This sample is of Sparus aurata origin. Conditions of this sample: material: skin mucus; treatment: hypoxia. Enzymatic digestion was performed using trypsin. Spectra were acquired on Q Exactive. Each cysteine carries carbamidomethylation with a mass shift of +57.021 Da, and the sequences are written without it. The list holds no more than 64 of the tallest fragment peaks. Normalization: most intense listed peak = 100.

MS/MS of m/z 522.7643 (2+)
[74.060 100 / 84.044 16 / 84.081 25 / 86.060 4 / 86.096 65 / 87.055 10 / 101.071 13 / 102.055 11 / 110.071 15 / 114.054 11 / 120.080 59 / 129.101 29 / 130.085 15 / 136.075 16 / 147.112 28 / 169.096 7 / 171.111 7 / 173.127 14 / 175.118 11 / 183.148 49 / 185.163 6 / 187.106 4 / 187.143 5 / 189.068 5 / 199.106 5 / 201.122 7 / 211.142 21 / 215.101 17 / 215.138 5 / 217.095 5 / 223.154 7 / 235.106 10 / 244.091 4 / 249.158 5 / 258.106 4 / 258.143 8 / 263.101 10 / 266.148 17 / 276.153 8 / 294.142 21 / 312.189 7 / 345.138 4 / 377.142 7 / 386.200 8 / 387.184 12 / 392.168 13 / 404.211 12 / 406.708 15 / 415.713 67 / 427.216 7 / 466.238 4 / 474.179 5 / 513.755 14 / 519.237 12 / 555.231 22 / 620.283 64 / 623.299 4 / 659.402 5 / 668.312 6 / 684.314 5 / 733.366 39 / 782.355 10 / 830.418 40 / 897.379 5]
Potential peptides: {"[Acetyl]-ATPLTDQEK": "secure, 99%"}
Share of listed intensity explained: 75%; Bonds covered: 8 of 8; Protein's organism: Sparus aurata; Observed mass: 1043.514 Da; Residues whose order the peaks leave open: none
Labelled peaks:
m/z 74.060: Imm-T
m/z 84.044: Imm-E-H2O
m/z 84.081: Imm-K-NH3
m/z 86.060: a1
m/z 86.096: Imm-L/I
m/z 101.071: Imm-Q
m/z 102.055: Imm-E
m/z 114.054: b1
m/z 129.101: y1-H2O
m/z 130.085: y1-NH3
m/z 147.112: y1
m/z 171.111: internal-TP-CO
m/z 183.148: internal-PL-CO
m/z 187.106: a2
m/z 187.143: internal-LT-CO
m/z 199.106: internal-TP
m/z 211.142: internal-PL
m/z 215.101: b2
m/z 215.138: internal-LT
m/z 244.091: internal-DQ
m/z 258.106: internal-QE
m/z 258.143: y2-H2O
m/z 276.153: y2
m/z 294.142: b3-H2O
m/z 312.189: internal-TPL
m/z 345.138: internal-TDQ
m/z 386.200: y3-H2O
m/z 387.184: y3-NH3
m/z 404.211: y3
m/z 406.708: y7-H2O^2
m/z 415.713: y7^2
m/z 427.216: internal-PLTD
m/z 466.238: y8^2
m/z 474.179: internal-TDQE
m/z 513.755: precursor-H2O^2
m/z 519.237: y4
m/z 620.283: y5
m/z 623.299: b6-H2O
m/z 684.314: internal-PLTDQE
m/z 733.366: y6
m/z 830.418: y7